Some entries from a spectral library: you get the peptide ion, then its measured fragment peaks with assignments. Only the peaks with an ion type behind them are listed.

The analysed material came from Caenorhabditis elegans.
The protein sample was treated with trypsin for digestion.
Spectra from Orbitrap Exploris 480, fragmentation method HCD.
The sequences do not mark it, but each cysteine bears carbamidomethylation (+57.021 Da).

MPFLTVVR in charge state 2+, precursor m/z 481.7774
120.080, 999 Imm-F
376.165, 433 b3
416.251, 628 y7²⁺
474.299, 411 y4
587.383, 849 y5
Assignment confidence: 0.99

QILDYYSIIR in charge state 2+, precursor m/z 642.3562
175.118, 422 y1
214.154, 661 a2
224.139, 219 b2-H2O
242.148, 281 b2
337.223, 300 b3-H2O
453.237, 271 b4-NH3
488.318, 420 y4
633.348, 470 precursor-H2O²⁺
651.378, 475 y5
814.451, 550 y6
929.477, 863 y7
1042.547, 999 y8
Assignment confidence: 0.99

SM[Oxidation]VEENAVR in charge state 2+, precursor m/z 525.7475
171.076, 294 b2-CH4SO
175.118, 134 y1
235.073, 650 b2
334.139, 97 b3
459.264, 155 y4
493.748, 316 precursor-CH4SO²⁺
588.305, 302 y5
717.352, 637 y6
816.417, 999 y7
Assignment confidence: 0.99